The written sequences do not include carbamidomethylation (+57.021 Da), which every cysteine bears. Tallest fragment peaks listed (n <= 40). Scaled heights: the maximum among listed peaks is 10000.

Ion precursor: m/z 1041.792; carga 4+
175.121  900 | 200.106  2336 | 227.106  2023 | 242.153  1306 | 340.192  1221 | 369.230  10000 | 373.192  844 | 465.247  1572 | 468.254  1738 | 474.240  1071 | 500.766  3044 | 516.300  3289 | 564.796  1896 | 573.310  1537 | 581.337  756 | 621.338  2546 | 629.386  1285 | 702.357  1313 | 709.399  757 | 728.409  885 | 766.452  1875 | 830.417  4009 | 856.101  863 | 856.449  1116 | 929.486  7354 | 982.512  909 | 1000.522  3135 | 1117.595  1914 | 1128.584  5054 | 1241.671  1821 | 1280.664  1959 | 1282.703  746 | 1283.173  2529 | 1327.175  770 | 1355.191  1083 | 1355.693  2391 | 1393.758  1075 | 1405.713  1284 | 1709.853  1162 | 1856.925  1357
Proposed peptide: TPFQVEQVAQLLTGSPELQLQFSNDIYSTYHLFPPR
Est. probability: 50%
Alternative assignments: PTFQVEQVAQLLTGSPELQLQFSNDIYSTYHLFPPR, 50%
The order of two neighbouring residues is in doubt.
Measured neutral mass: 4163.139 Da
Matched peaks (top candidate):
175.121  900 [y1] | 200.106  2336 [int(AQ)] | 227.106  2023 [int(PE)] | 242.153  1306 [int(QL)] | 340.192  1221 [int(PEL)] | 369.230  10000 [y3] | 373.192  844 [int(PFQ)] | 465.247  1572 [n/a] | 468.254  1738 [int(PELQ)] | 474.240  1071 [b4] | 500.766  3044 [n/a] | 516.300  3289 [y4] | 564.796  1896 [n/a] | 573.310  1537 [b5] | 581.337  756 [int(PELQL)] | 621.338  2546 [n/a] | 629.386  1285 [y5] | 702.357  1313 [b6] | 709.399  757 [int(PELQLQ)] | 728.409  885 [n/a] | 766.452  1875 [y6] | 830.417  4009 [b7] | 856.101  863 [n/a] | 856.449  1116 [n/a] | 929.486  7354 [b8] | 982.512  909 [b9-H2O] | 1000.522  3135 [b9] | 1117.595  1914 [y9] | 1128.584  5054 [b10] | 1241.671  1821 [b11] | 1280.664  1959 [y10] | 1282.703  746 [n/a] | 1283.173  2529 [n/a] | 1327.175  770 [n/a] | 1355.191  1083 [y23^2] | 1355.693  2391 [y23^2+i] | 1393.758  1075 [y11] | 1405.713  1284 [y24^2] | 1709.853  1162 [y14] | 1856.925  1357 [y15]

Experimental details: Biological source: Homo sapiens. Enzyme used for proteolysis: trypsin. The experiment used HCD for fragmentation.